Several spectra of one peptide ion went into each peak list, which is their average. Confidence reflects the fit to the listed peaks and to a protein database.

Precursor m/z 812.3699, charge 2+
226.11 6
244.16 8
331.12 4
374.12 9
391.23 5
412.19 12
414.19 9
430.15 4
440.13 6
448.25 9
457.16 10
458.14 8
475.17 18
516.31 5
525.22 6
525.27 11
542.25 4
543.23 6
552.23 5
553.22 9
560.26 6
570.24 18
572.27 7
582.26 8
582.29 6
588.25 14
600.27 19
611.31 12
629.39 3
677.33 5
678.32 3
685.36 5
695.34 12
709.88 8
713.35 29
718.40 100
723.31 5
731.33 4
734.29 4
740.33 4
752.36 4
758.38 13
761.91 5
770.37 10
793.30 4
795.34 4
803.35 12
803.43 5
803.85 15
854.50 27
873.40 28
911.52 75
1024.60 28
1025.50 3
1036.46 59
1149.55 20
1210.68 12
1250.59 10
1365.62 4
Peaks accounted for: 244.16: y2+, 391.23: y3+, 448.25: y4+, 611.31: y5+, 758.38: y6+, 873.40: y7+, 1036.46: y8+, 1149.55: y9+, 1250.59: y10+, 1365.62: y11+, 740.33: y12++, 374.12: b4+, 475.17: b5+, 588.25: b6+, 731.33: y12-H2O++, 457.16: b5-H2O+, 458.14: b5-NH3+, 570.24: b6-H2O+, 734.29: b7-NH3+, 560.26: a6+, 803.35: precursor-H2O++, 803.85: precursor-NH3++, 331.12: internal NDT
Candidate sequences:
#1 GSNDTIYDFYGFPK, probability 99%
Modifications: none | Bonds covered: 11 of 13

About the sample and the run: Sample species: Zea mays. The spectra were recorded with CID fragmentation.